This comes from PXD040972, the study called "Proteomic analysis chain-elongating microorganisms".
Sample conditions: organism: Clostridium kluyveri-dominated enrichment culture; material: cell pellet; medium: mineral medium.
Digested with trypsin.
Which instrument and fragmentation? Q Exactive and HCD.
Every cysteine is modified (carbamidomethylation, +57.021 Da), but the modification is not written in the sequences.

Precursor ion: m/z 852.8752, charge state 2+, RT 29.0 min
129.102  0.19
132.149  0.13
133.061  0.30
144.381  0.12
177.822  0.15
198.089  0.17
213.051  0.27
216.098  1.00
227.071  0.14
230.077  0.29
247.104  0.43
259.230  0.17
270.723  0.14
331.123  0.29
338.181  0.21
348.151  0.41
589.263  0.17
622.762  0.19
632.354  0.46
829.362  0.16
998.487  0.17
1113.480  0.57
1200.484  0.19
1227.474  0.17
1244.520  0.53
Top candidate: TVHTCQNTGNMITNN, 90%
Formula: C66H109N23O26S2
Theoretical neutral mass: 1703.7356 Da
Bond coverage: 6 of 14
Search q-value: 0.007
Neutral mass: 1703.736 Da
Order taken from the database: T1-H3, T4-N10
Ion assignments:
216.098 → internal-NT
1113.480 → b10
1244.520 → b11
247.104 → y2
348.151 → y3
133.061 → y1
331.123 → y3-NH3
230.077 → y2-NH3
338.181 → b3
622.762 → b11++
1227.474 → b11-NH3
198.089 → internal-NT-H2O